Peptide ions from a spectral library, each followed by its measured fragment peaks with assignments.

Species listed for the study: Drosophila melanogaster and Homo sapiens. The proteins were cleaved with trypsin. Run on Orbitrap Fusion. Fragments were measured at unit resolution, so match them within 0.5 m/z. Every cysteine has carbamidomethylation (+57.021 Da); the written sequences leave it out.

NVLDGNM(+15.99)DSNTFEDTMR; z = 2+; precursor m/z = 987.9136
peak 129.0 3516
peak 136.0 2210
peak 141.0 1386
peak 155.0 1309
peak 175.1 3579 y(1)
peak 186.1 9893 a(2)
peak 187.0 1871
peak 211.2 1249
peak 214.1 9999 b(2)
peak 215.0 1252
peak 244.0 2230
peak 249.0 1142
peak 286.2 1665
peak 287.0 1165
peak 306.1 1158 y(2)
peak 327.1 3665 b(3)
peak 328.1 1569
peak 340.0 1533
peak 407.1 4181 y(3)
peak 425.6 1845
peak 434.1 1352
peak 455.1 1446
peak 485.9 1711
peak 522.2 1996 y(4)
peak 530.2 1211
peak 538.1 1213
peak 607.2 1179
peak 611.3 1282
peak 613.3 1269 b(6)
peak 651.1 3757 y(5)
peak 697.1 1327
peak 699.2 1911
peak 711.3 1707
peak 713.1 1321
peak 783.2 1319
peak 798.2 1659 y(6)
peak 799.2 2330
peak 814.2 1246
peak 819.7 1326
peak 827.5 1243
peak 831.6 1636
peak 845.9 1146
peak 856.6 1451
peak 860.6 1434
peak 862.3 2420
peak 872.2 1709
peak 881.7 2989
peak 882.7 1234
peak 899.2 1797 y(7)
peak 908.5 1497
peak 929.4 1509
peak 939.0 1615
peak 941.4 1622
peak 946.4 1913
peak 956.3 3453
peak 963.4 1548
peak 970.5 1522
peak 979.5 2179
peak 1013.4 1969 y(8)
peak 1050.6 1823
peak 1100.3 1166 y(9)
peak 1101.4 1521
peak 1114.1 1240
peak 1161.2 1739
Probability correct: 99%

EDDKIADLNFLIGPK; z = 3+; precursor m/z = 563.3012
peak 120.1 8710 Imm-F
peak 129.1 4128 y(1)-H2O
peak 130.1 1267
peak 136.0 1553
peak 147.1 2170 y(1)
peak 155.0 1136
peak 183.1 1495
peak 185.1 997
peak 187.1 1433
peak 199.1 1575
peak 201.1 2181
peak 211.2 939
peak 215.1 979
peak 226.1 1948 y(2)-H2O
peak 227.1 1385
peak 228.1 1200
peak 229.2 871
peak 233.2 1312
peak 234.1 991
peak 244.1 5532 y(2)
peak 245.1 1171
peak 283.2 1161
peak 300.1 1031
peak 301.2 9999 y(3)
peak 302.1 1628
peak 361.4 1092
peak 377.9 1485
peak 414.2 8080 y(4)
peak 415.2 2323 y(4) 13C
peak 452.1 997
peak 470.1 1348 b(4)-H2O
peak 471.1 959
peak 523.2 855
peak 527.2 5039 y(5)
peak 528.3 2688
peak 541.2 846
peak 545.1 911
peak 555.3 889
peak 566.1 1080
peak 572.2 903 b(10)-H2O++
peak 583.2 4465 b(5)-H2O
peak 584.2 2099
peak 601.2 919 b(5)
peak 626.1 866
peak 654.0 2087
peak 655.1 1398
peak 656.2 1236
peak 672.2 1122 b(6)
peak 674.3 5903 y(6)
peak 675.3 3171 y(6) 13C
peak 723.1 867
peak 769.3 5629 b(7)-H2O
peak 770.2 3325 b(7)-H2O 13C
peak 771.3 3191
peak 772.3 1318
peak 787.2 2380 b(7)
peak 788.3 6054 y(7)
peak 789.3 3066 y(7) 13C
peak 799.3 1187
peak 882.3 1205 b(8)-H2O
peak 883.3 891
peak 884.3 908
peak 996.3 976
peak 999.4 962
Probability correct: 99%

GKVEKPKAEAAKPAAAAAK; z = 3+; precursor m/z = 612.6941
peak 129.0 6179 y(1)-H2O
peak 130.0 1537
peak 147.1 1091 y(1)
peak 169.1 820 b(2)-NH3
peak 183.2 1146
peak 186.0 1665 b(2)
peak 218.1 921 y(2)
peak 240.0 1362
peak 285.1 1159 b(3)
peak 300.1 1208 y(7)++
peak 312.0 693
peak 355.1 610
peak 357.0 919
peak 357.9 776
peak 410.8 591
peak 414.2 818 b(4)
peak 416.8 9999
peak 417.7 926
peak 431.2 1095 y(5)
peak 439.5 681
peak 458.3 1322
peak 482.3 1272
peak 521.5 748
peak 525.1 739 b(5)-NH3
peak 542.3 660 b(5)
peak 544.5 751
peak 551.1 1865 y(17)+++
peak 551.9 647
peak 555.9 1042
peak 560.7 730
peak 562.3 1042
peak 583.0 738
peak 590.3 603 y(13)-H2O++
peak 597.1 639
peak 599.2 5256 y(7)
peak 600.5 2098
peak 607.0 1045 precursor-H2O+++
peak 615.2 1058
peak 619.6 2248 b(12)++
peak 637.2 589
peak 639.1 938 b(6) or y(14)-H2O++
peak 644.6 591
peak 648.0 3434 y(14)++
peak 648.6 1440
peak 653.1 618
peak 667.2 656
peak 671.2 694
peak 692.5 930
peak 696.2 609
peak 703.3 1346
peak 711.8 747 y(15)++
peak 713.3 796
peak 728.4 819
peak 743.5 669
peak 752.4 1125
peak 753.4 646
peak 769.3 1207
peak 776.7 2593 y(16)++
peak 782.2 929
peak 825.5 1112
peak 826.5 3186
peak 845.5 1334 b(18)++
peak 924.4 1460
peak 972.0 657
Probability correct: 99%

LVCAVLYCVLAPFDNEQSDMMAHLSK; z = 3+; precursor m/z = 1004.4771
peak 133.0 2983
peak 185.1 4958 a(2)
peak 213.1 2524 b(2)
peak 232.1 3393
peak 234.1 1153 y(2)
peak 260.1 2015
peak 282.2 912
peak 284.1 1244
peak 324.1 1260
peak 331.1 6201
peak 332.0 1688
peak 345.1 971 a(3)
peak 347.2 1520 y(3)
peak 353.1 2678
peak 360.1 1328
peak 373.1 5908 b(3)
peak 374.1 1110 b(3) 13C
peak 416.1 921 a(4)
peak 423.1 2009
peak 430.1 1229
peak 437.2 1620
peak 444.1 8886 b(4)
peak 445.2 3354 b(4) 13C
peak 466.3 923 y(4)-H2O
peak 484.2 2468 y(4)
peak 494.0 976
peak 498.2 1306
peak 508.1 1329
peak 515.2 1555 a(5)
peak 516.1 893
peak 536.2 2263
peak 543.2 3203 b(5)
peak 544.2 1098 b(5) 13C
peak 555.2 1398 y(5)
peak 557.1 1734
peak 558.2 1316
peak 579.2 883
peak 607.3 2055
peak 621.2 883
peak 656.2 1797 b(6)
peak 657.1 905 b(6) 13C
peak 686.2 1028 y(6)
peak 687.2 869
peak 706.2 968
peak 720.2 1766
peak 817.3 1289 y(7)
peak 819.3 1316 b(7)
peak 826.9 1003 y(14)++
peak 866.4 2206 y(15)-H2O++
peak 867.5 2441
peak 875.5 9999 y(15)++
peak 876.4 3567
peak 902.1 1518
peak 911.0 6191 y(16)++
peak 911.9 1382
peak 933.3 951
peak 967.6 1648 y(17)++
peak 979.3 924 b(8)
peak 1019.4 1673 y(9)
peak 1036.5 991
peak 1097.2 2152 y(19)++
peak 1147.4 1077 y(10)
peak 1179.1 1431
peak 1749.6 1128 y(15)
Probability correct: 99%